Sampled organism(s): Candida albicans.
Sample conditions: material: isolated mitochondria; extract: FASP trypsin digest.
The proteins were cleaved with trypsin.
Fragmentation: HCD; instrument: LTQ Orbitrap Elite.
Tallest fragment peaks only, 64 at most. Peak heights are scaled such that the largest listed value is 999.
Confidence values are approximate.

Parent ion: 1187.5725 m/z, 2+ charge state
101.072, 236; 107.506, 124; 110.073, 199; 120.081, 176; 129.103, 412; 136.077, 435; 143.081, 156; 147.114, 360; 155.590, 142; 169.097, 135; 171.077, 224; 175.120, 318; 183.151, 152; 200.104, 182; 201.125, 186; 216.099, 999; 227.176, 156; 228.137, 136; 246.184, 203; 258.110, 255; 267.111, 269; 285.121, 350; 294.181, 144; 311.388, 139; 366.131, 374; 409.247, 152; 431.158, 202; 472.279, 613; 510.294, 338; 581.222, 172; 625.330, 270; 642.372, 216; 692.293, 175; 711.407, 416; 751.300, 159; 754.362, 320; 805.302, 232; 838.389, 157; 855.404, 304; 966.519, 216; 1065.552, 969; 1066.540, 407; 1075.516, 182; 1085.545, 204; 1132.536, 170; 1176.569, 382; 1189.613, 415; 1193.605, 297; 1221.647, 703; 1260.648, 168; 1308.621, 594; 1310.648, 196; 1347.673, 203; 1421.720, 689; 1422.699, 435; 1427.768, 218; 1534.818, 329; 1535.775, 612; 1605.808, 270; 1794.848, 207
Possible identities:
1) NTSYDSTALLDQPLTEDTYVK (prob. 99%)
Molecular formula: C103H160N24O40
Theoretical neutral mass: 2373.1224 Da
Error: +3.4 ppm
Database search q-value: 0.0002
Measured neutral mass: 2373.130 Da
Order not fixed by the main ion series: N1-T2, S3-D5, S6-T7, P13-L14
Matched peaks: 101.072 imm Q, 129.103 y1-H2O, 136.077 imm Y, 147.114 y1, 216.099 b2, 227.176 internal LL, 246.184 y2, 285.121 b3-H2O, 366.131 internal SYD, 409.247 y3, 510.294 y4, 581.222 b5, 625.330 y5, 751.300 b7-H2O, 754.362 y6, 838.389 y7-NH3, 855.404 y7, 1065.552 y9, 1176.569 y10-NH3, 1193.605 y10, 1308.621 y11, 1421.720 y12, 1534.818 y13, 1605.808 y14